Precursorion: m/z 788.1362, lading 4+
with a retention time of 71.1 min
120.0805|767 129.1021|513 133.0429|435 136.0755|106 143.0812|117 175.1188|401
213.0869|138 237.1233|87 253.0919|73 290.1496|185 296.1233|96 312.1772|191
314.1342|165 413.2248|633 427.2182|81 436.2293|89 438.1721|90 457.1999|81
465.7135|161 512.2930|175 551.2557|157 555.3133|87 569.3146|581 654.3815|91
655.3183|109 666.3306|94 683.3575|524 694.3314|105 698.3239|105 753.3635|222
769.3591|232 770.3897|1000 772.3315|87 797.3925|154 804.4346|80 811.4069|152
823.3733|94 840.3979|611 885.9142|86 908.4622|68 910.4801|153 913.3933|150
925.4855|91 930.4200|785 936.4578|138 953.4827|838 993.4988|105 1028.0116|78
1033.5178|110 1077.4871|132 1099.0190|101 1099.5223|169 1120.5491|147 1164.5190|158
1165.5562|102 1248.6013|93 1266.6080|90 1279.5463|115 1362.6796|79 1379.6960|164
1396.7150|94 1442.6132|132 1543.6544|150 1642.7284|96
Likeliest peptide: [+43.0058]-VFLDHNALPDTLKVTYDSFC[+57.0215]SNGVTHR
Reliability: very strong, 99%
PTMs: carbamylation on the N-terminus and carbamidomethylation on C20 | Error: +3.8 ppm | Share of listed intensity explained: 86% | Taxon: Homo sapiens | Precursor neutral mass: 3148.516 Da
Matched peaks:
120.0805|767[immonium F] 129.1021|513[none] 133.0429|435[immonium C(cam)] 136.0755|106[immonium Y] 143.0812|117[b1] 175.1188|401[y1]
213.0869|138[internal PD] 237.1233|87[none] 253.0919|73[internal DH] 290.1496|185[b2] 296.1233|96[internal PDT-18] 312.1772|191[y2]
314.1342|165[internal PDT] 413.2248|633[y3] 427.2182|81[internal LPDT] 436.2293|89[internal HNAL] 438.1721|90[internal DHNA] 457.1999|81[y8-17^2]
465.7135|161[y8^2] 512.2930|175[y4] 551.2557|157[none] 555.3133|87[internal PDTLK] 569.3146|581[y5] 654.3815|91[internal PDTLKV]
655.3183|109[b5] 666.3306|94[y6-17] 683.3575|524[y6] 694.3314|105[none] 698.3239|105[none] 753.3635|222[y7-17]
769.3591|232[b6] 770.3897|1000[y7] 772.3315|87[y13^2] 797.3925|154[none] 804.4346|80[none] 811.4069|152[none]
823.3733|94[b7-17] 840.3979|611[b7] 885.9142|86[y15^2] 908.4622|68[none] 910.4801|153[none] 913.3933|150[y8-17]
925.4855|91[a8] 930.4200|785[y8] 936.4578|138[b8-17] 953.4827|838[b8] 993.4988|105[b17^2] 1028.0116|78[b18-18^2]
1033.5178|110[b9-17] 1077.4871|132[y9] 1099.0190|101[y19^2] 1099.5223|169[y19^2 iso1] 1120.5491|147[none] 1164.5190|158[y10]
1165.5562|102[b10] 1248.6013|93[b11-18] 1266.6080|90[b11] 1279.5463|115[y11] 1362.6796|79[none] 1379.6960|164[b12]
1396.7150|94[none] 1442.6132|132[y12] 1543.6544|150[y13] 1642.7284|96[y14]

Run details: Species: Homo sapiens. Sample conditions: clinical group: histologically normal; time: adult; material: natural killer cells; extract: basic reversed-phase peptide fractionation; method: basic reversed-phase fractionation, LTQ Orbitrap Elite; fraction: 11. The digesting enzyme was trypsin. Dissociation method: HCD.